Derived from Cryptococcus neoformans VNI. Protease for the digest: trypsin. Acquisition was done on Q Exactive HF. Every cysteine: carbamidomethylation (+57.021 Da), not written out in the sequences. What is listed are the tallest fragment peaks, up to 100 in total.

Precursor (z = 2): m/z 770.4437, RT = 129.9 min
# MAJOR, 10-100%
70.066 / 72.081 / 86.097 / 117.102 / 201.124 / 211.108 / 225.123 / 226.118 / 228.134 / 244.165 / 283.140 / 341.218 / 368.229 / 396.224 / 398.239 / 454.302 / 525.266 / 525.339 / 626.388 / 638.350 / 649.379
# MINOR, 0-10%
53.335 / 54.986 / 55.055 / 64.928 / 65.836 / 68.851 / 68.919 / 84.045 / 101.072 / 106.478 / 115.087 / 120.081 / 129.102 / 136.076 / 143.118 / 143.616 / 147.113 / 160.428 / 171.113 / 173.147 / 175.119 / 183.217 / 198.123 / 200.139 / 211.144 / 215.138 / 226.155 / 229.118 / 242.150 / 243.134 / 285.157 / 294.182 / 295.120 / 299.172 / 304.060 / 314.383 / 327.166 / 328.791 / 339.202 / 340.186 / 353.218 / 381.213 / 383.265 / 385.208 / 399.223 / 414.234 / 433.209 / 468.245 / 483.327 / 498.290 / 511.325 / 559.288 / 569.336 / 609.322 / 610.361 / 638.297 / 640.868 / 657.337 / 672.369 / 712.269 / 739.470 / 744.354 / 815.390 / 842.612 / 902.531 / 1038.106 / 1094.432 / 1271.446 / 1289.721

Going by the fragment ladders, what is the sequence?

The precursor ion (m/z 770.4437, charge 2+) has a neutral mass of 1538.873 Da.

y series from the C-terminal end, starting value H2O + H+ (19.018):
y1 147.113: +128.095 = K
y2 244.165: +97.052 = P
y4 454.302: +210.137 = possibly L/I + P (order not shown)
y5 525.339: +71.037 = A
y6 626.388: +101.049 = T
y7 739.470: +113.082 = L/I
y8 902.531: +163.061 = Y
Remaining mass between the last y ion and MH+: 637.35 = unidentified residues

b ladder from the N-terminus, baseline proton = 1.007:
b2 243.134: +242.127 = possibly E + L/I, or K + N (order not shown)
b3 340.186: +97.052 = P
b4 468.245: +128.059 = Q
b5 525.266: +57.021 = G
b6 638.350: +113.084 = L/I

Putting the steps together: <242.127>PQGLYLTA<210.137>PK. This is not a full sequence. Mass does not tell L from I, so L stands for either.

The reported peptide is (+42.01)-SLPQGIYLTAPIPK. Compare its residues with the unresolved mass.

(+42.01)-SL accounts for the 242.127 gap (calc. 242.127).
PI accounts for the 210.137 gap (calc. 210.137).
The whole peptide comes to 1538.871 Da, against 1538.873 measured.

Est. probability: 99%
What each peak is: [(70.066, "imm(P)"), (84.045, "imm(Q-17)"), (86.097, "imm(L/I)"), (101.072, "imm(Q)"), (129.102, "y1-18"), (136.076, "imm(Y)"), (147.113, "y1"), (215.138, "a2"), (225.123, "b2-18"), (226.155, "y2-18"), (243.134, "b2"), (244.165, "y2"), (283.140, "int(PQG)"), (299.172, "int(QGI)"), (339.202, "int(LPQ)"), (340.186, "b3"), (396.224, "int(LPQG)"), (454.302, "y4"), (468.245, "b4"), (525.266, "b5"), (525.339, "y5"), (559.288, "int(PQGIY)"), (626.388, "y6"), (638.350, "b6"), (640.868, "y12-17^2+"), (649.379, "y12^2+"), (672.369, "int(PQGIYL)"), (739.470, "y7"), (902.531, "y8")]
Probable second peptide in the scan: VQIGLDVASSEFFK/2 at m/z 770.41, with b2 228.134, y2 294.182, b3 341.218, b4 398.239, b5 511.325, y6 744.354, y7 815.390